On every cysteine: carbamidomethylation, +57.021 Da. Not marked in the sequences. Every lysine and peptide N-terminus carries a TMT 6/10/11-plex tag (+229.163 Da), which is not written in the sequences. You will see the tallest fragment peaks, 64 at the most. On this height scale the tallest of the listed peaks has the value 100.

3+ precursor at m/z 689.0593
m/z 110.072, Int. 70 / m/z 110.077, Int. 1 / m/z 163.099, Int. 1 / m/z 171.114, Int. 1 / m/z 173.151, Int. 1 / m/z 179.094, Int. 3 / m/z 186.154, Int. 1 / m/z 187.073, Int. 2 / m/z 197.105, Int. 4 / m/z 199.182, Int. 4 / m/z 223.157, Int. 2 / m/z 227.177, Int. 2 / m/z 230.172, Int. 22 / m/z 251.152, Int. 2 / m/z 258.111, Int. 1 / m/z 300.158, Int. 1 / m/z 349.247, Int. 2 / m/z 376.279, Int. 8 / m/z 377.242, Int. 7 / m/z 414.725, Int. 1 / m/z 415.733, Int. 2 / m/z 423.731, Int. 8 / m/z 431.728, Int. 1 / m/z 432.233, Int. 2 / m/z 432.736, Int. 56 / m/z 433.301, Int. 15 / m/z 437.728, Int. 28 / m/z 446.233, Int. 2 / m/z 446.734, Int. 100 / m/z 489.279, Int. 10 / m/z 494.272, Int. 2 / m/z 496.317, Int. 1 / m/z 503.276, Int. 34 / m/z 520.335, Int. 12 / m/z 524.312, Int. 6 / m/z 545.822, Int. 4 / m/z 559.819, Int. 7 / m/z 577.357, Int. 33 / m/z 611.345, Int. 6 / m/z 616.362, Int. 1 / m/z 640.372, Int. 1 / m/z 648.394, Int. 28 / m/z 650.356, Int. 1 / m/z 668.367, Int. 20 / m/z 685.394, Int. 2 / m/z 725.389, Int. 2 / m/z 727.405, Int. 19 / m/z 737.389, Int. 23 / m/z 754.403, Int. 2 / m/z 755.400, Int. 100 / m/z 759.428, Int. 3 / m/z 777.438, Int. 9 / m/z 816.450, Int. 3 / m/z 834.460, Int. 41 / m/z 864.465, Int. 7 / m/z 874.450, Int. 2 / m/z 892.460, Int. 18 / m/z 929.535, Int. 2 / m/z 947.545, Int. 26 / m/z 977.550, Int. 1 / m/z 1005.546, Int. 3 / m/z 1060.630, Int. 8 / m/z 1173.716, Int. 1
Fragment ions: 376.279 is y1 +K | 433.301 is y2 +G | 520.335 is y3 +S | 577.357 is y4 +G | 648.394 is y5 +A | 777.438 is y6 +E | 834.460 is y7 +G | 947.545 is y8 +L | 1060.630 is y9 +I | 1173.716 is y10 +L | 377.242 is b1 +F | 524.312 is b2 +F | 611.345 is b3 +S | 668.367 is b4 +G | 755.400 is b5 +S | 892.460 is b6 +H | 446.734 is b6^2 | 1005.546 is b7 +L | 503.276 is b7^2 | 559.819 is b8^2 +I | 616.362 is b9^2 +L | 759.428 is y6-H2O | 816.450 is y7-H2O | 929.535 is y8-H2O | 650.356 is b4-H2O | 737.389 is b5-H2O | 874.450 is b6-H2O | 437.728 is b6-H2O^2 | 494.272 is b7-H2O^2 | 349.247 is a1 | 496.317 is a2 | 640.372 is a4 | 727.405 is a5 | 864.465 is a6 | 977.550 is a7 | 171.114 is int. LG | 187.073 is int. GE | 199.182 is int. LI-CO | 223.157 is int. HL-CO | 227.177 is int. LI | 251.152 is int. HL | 258.111 is int. GEA | 300.158 is int. LGE | 110.072 is H immonium | 230.172 is whole tag
Suggested sequence: FFSGSHLILGEAGSGK
Probability: 99%
Molecular formula: C89[13C]8H151N21[15N]2O26
Precursor error: +7.3 ppm
Backbone bonds with an ion: 15 of 15
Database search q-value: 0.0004
Protein: Uncharacterized protein (Dhaf_0837, B8FX14)
Protein positions: 11-26

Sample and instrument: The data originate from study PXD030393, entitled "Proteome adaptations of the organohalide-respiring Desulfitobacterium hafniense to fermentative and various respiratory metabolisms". The sample is from Desulfitobacterium hafniense DCB-2. Recorded for this sample: strain: DCB-2; material: cells; extract: OFF-Gel peptide fraction; fraction: 09. Proteins were subjected to digestion with trypsin. MS/MS on Orbitrap Fusion Lumos, fragmentation by HCD.